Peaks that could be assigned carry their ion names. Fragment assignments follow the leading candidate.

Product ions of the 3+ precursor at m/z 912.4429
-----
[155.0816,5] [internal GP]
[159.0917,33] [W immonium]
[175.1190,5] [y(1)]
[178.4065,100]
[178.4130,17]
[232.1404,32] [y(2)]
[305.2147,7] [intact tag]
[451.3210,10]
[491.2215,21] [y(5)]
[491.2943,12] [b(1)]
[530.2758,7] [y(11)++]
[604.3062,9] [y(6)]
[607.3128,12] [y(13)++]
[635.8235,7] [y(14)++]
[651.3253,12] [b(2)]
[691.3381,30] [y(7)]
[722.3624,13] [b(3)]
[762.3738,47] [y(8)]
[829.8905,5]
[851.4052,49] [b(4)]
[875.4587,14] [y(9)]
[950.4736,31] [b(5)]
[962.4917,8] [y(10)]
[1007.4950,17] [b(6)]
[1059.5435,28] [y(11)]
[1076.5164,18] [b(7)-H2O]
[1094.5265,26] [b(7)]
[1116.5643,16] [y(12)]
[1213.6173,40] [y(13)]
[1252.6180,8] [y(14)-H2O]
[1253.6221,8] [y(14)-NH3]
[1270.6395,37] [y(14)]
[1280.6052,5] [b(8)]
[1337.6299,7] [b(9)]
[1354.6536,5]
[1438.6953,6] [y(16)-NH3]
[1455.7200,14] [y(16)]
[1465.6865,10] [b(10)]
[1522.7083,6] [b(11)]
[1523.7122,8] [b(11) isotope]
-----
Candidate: [TMTpro]-WC[Carbamidomethyl]AEVGSWGQGPGPSIASLGSDGR [very strong]
Mods: a TMTpro tag on the N-terminus and carbamidomethylation on C2; Explained intensity: 82%; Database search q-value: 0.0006; Source protein: Integrator complex assembly factor WDR73 (WDR73, Q6P4I2); Organism: Homo sapiens

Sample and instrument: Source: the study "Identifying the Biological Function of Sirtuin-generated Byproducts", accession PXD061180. Species: Homo sapiens. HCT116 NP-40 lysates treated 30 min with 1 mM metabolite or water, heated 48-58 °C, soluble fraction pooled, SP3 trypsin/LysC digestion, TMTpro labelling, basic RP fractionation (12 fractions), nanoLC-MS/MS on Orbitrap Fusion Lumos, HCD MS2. The enzyme used for digestion was trypsin. The instrument was Orbitrap Fusion Lumos, and the fragmentation method was HCD.